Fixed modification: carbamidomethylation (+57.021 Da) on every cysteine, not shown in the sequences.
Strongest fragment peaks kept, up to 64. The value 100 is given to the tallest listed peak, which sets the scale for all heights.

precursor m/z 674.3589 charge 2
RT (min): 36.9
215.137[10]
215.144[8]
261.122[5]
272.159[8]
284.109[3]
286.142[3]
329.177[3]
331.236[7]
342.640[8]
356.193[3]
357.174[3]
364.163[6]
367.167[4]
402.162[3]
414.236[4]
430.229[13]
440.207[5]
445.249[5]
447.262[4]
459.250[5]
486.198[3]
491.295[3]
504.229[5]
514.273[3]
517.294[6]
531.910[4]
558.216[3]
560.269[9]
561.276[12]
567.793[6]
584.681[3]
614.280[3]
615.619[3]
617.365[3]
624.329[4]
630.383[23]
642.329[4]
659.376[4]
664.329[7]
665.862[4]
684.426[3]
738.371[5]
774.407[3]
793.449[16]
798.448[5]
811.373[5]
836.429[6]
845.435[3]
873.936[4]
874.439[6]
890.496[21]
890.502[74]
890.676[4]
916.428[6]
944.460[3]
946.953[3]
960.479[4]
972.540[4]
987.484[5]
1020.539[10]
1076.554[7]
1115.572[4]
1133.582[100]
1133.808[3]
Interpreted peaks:
ion	m/z
y3	331.236
y5	517.294
y6	630.383
y7	793.449
y8	890.496
y10	1076.554
y11	1133.582
b2	215.137
b3	272.159
b4	329.177
y11-H2O	1115.572
b5-H2O	440.207
internal PY	261.122
internal IGGE	357.174
internal PYIAD	560.269
Possible sequences:
1. TIGGEPYIADLAK (high, 99%)
Calculated monoisotopic mass: 1346.7082 Da
Error: -3.7 ppm
Cleavages seen: 8 of 12
From protein: DNA translocase FtsK (ftsK, Q9A262)
Residues: 453-465
Specificity: one end was not made by the enzyme

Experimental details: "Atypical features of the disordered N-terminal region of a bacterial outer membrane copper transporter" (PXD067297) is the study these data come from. Sample species: Caulobacter vibrioides NA1000. Conditions of this sample: strain: NA1000; medium: PYE. Digestion enzyme: trypsin. Analysis was carried out on timsTOF Pro.